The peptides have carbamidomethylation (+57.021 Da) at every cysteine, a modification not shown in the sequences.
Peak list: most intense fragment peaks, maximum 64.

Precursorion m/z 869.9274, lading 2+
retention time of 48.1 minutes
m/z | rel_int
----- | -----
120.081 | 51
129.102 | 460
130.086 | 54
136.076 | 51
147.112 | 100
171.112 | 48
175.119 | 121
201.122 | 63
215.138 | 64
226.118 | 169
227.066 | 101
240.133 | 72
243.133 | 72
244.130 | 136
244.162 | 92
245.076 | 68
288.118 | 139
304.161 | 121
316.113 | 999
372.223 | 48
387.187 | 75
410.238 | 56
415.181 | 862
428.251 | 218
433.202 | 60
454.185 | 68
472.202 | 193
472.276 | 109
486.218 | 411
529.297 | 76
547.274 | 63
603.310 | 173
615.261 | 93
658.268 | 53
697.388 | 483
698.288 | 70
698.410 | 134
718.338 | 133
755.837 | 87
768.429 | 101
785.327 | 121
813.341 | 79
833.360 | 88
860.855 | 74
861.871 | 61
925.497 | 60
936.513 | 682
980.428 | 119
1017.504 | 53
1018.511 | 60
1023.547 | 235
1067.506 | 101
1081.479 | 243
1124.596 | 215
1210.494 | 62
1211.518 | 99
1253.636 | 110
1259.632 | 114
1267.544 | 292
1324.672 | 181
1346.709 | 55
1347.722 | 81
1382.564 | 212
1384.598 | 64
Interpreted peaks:
y1-H2O+	129.102
y1-NH3+	130.086
y1+	147.112
internal AV	171.112
b2-H2O+	227.066
internal PAA	240.133
y2+	244.162
b2+	245.076
a3+	288.118
b3+	316.113
a4+	387.187
y4-H2O+	410.238
b4+	415.181
y4+	428.251
b5+	486.218
y5+	529.297
b6+	615.261
y7+	697.388
y8+	768.429
b8-H2O+	785.327
y10+	936.513
y11+	1023.547
y12+	1124.596
y13+	1253.636
y14+	1324.672
Potential peptides:
- [Acetyl]-SDAVAETSPAAPATPSPK	high
Monoisotopic mass: 1737.8421 Da | Error: -1.1 ppm | Intensity explained: 60% | Bonds covered: 13 of 17 | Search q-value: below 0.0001 | From protein: H15 domain-containing protein (A0A7M7GES7) | Location: 2-19 | Taxon: Nasonia vitripennis | Order taken from the database: S1-D2, P9-A10, P12-A13, P15-S16

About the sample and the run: Sample from Nasonia vitripennis. Tissues crushed in liquid nitrogen, lysed in PBS with 0.1% SDS and protease inhibitors; 15 µg short-run SDS-PAGE, single band in-gel reduced, alkylated, trypsin-digested; label-free nanoLC-MS/MS on Q Exactive HF. The peptides come from proteins digested with trypsin. Tandem mass spectra were obtained on Q Exactive HF.